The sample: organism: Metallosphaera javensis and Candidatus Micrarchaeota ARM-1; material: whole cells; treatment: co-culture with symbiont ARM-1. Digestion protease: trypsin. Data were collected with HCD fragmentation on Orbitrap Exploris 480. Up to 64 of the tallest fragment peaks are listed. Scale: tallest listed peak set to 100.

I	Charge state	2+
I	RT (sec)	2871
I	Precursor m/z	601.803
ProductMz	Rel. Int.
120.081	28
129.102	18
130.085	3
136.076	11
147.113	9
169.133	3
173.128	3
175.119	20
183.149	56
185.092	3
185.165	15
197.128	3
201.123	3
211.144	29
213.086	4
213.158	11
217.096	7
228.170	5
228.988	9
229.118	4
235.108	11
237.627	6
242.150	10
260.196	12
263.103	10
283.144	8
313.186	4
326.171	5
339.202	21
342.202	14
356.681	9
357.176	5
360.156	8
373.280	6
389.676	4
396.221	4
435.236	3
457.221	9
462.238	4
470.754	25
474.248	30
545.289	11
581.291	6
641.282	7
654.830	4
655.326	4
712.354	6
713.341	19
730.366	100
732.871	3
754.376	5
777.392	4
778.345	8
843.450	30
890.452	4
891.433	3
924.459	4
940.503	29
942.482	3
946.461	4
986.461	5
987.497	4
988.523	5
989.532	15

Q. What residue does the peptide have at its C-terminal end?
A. R, arginine.

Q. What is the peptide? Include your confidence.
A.
1) FDPLQGAPMAR (almost certain, 99%)

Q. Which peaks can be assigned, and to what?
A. 120.08 = imm. F, 175.12 = y1, 183.15 = internal-PL-CO, 185.09 = internal-DP-CO, 211.14 = internal-PL, 213.09 = internal-DP, 235.11 = a2, 242.15 = internal-LQ, 263.10 = b2, 326.17 = internal-DPL, 339.20 = internal-PLQ, 357.18 = y7-NH3^2, 360.16 = b3, 396.22 = internal-PLQG, 457.22 = y4-NH3, 462.24 = y9-NH3^2, 470.75 = y9^2, 474.25 = y4, 545.29 = y5, 713.34 = y7-NH3, 730.37 = y7, 843.45 = y8, 940.50 = y9

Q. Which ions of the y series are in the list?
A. y1, y4, y5, y7, y8 and y9.